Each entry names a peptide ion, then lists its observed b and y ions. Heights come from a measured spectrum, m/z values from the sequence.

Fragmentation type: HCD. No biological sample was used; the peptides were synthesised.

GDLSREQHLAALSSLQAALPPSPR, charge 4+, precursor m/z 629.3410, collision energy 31
m/z 175.1190; intensity 15; label y1 | m/z 228.6319; intensity 14; label y4++ | m/z 272.1717; intensity 14; label y2
m/z 277.1583; intensity 252; label y5++ | m/z 333.7003; intensity 13; label y6++ | m/z 359.2037; intensity 9; label y3
m/z 456.2565; intensity 126; label y4 | m/z 462.2201; intensity 22; label b8++ | m/z 518.7621; intensity 39; label b9++
m/z 526.9460; intensity 20; label b15+++ | m/z 529.2729; intensity 5; label b5 | m/z 553.3093; intensity 999; label y5
m/z 569.6322; intensity 14; label b16+++ | m/z 589.7993; intensity 168; label b11++ | m/z 593.3112; intensity 67; label b17+++
m/z 616.9903; intensity 13; label b18+++ | m/z 619.6829; intensity 9; label y18+++ | m/z 646.3413; intensity 132; label b12++
m/z 666.3933; intensity 117; label y6 | m/z 689.8573; intensity 83; label b13++ | m/z 733.3734; intensity 181; label b14++
m/z 737.4304; intensity 89; label y7 | m/z 786.3741; intensity 10; label b7 | m/z 789.9153; intensity 75; label b15++
m/z 808.4676; intensity 86; label y8 | m/z 853.9446; intensity 169; label b16++ | m/z 889.4632; intensity 141; label b17++
m/z 923.4330; intensity 24; label b8 | m/z 924.9818; intensity 100; label b18++ | m/z 929.0207; intensity 15; label y18++
m/z 936.5261; intensity 14; label y9 | m/z 981.5238; intensity 12; label b19++ | m/z 1036.5171; intensity 26; label b9
m/z 1107.5542; intensity 12; label b10 | m/z 1178.5913; intensity 13; label b11 | m/z 1291.6753; intensity 9; label b12

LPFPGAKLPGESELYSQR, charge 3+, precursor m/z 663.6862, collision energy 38
m/z 175.1190; intensity 171; label y1 | m/z 211.1441; intensity 398; label b2 | m/z 303.1775; intensity 36; label y2
m/z 358.2125; intensity 64; label b3 | m/z 390.2096; intensity 158; label y3 | m/z 455.2653; intensity 10; label b4
m/z 512.2867; intensity 11; label b5 | m/z 553.2729; intensity 307; label y4 | m/z 583.2778; intensity 106; label y10++
m/z 639.8199; intensity 20; label y11++ | m/z 666.3569; intensity 243; label y5 | m/z 703.8674; intensity 15; label y12++
m/z 711.4188; intensity 41; label b7 | m/z 795.3995; intensity 75; label y6 | m/z 816.4230; intensity 101; label y15++
m/z 882.4316; intensity 159; label y7 | m/z 889.9572; intensity 15; label y16++ | m/z 1011.4742; intensity 45; label y8
m/z 1068.4956; intensity 151; label y9 | m/z 1165.5483; intensity 999; label y10 | m/z 1278.6324; intensity 125; label y11
m/z 1406.7274; intensity 28; label y12 | m/z 1477.7645; intensity 15; label y13 | m/z 1534.7860; intensity 16; label y14

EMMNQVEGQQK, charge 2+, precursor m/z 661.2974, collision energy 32
m/z 147.1128; intensity 143; label y1 | m/z 261.0904; intensity 577; label b2 | m/z 275.1714; intensity 193; label y2
m/z 392.1308; intensity 69; label b3 | m/z 403.2299; intensity 44; label y3 | m/z 408.7141; intensity 18; label y7++
m/z 460.2514; intensity 775; label y4 | m/z 465.7356; intensity 32; label y8++ | m/z 506.1738; intensity 67; label b4
m/z 531.2559; intensity 38; label y9++ | m/z 589.2940; intensity 999; label y5 | m/z 596.7761; intensity 19; label y10++
m/z 634.2324; intensity 71; label b5 | m/z 688.3624; intensity 792; label y6 | m/z 733.3008; intensity 33; label b6
m/z 816.4210; intensity 311; label y7 | m/z 862.3433; intensity 8; label b7 | m/z 930.4639; intensity 607; label y8
m/z 1061.5044; intensity 446; label y9